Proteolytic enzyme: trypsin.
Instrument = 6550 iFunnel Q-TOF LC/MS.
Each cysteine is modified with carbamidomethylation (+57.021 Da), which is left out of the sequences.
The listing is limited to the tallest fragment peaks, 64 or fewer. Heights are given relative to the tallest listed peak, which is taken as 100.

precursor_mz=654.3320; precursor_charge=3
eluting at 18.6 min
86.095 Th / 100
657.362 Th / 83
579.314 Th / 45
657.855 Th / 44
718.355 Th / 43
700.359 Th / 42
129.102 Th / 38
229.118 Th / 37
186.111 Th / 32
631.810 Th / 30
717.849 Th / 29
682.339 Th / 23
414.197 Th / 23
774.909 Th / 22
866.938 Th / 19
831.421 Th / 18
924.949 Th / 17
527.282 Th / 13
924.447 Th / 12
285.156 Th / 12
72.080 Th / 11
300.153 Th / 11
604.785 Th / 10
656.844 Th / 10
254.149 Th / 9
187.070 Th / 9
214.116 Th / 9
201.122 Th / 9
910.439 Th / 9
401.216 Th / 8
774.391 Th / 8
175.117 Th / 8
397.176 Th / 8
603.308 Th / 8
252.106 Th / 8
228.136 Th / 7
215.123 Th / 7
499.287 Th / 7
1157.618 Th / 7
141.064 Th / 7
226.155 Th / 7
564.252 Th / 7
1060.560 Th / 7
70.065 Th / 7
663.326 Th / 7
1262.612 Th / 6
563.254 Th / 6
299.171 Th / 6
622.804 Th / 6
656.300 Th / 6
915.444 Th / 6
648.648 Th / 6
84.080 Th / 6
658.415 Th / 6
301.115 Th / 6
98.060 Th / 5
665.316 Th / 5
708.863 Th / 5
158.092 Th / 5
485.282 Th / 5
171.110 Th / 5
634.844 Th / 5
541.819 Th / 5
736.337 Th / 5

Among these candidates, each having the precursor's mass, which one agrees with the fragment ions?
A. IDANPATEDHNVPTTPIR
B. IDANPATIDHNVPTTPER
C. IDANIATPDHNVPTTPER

Option C: IDANIATPDHNVPTTPER. b and y ions with a match: 8 for A, 11 for B and 16 for C.

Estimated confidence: fairly confident, 90%
Explained peaks:
y1: 175.12
y3: 401.22
y5: 603.31
y6: 700.36
y11: 1262.61
y11(2+): 631.81
y12(2+): 682.34
y13(2+): 717.85
y14(2+): 774.39
y15(2+): 831.42
y16(2+): 866.94
y17(2+): 924.45
b2: 229.12
b3: 300.15
b4: 414.20
b5: 527.28
y1-17: 158.09
y17-18(2+): 915.44
b4-17: 397.18
b12-17(2+): 622.80
a2: 201.12
a5: 499.29
parent-17(3+): 648.65
int. DA: 187.07
int. NI: 228.14
int. HN: 252.11
int. ANI: 299.17
int. DAN: 301.12
int. PDHNV: 563.25
imm. P: 70.07
imm. V: 72.08
imm. L/I: 86.10
y13(2+) iso1: 718.36
y17(2+) iso1: 924.95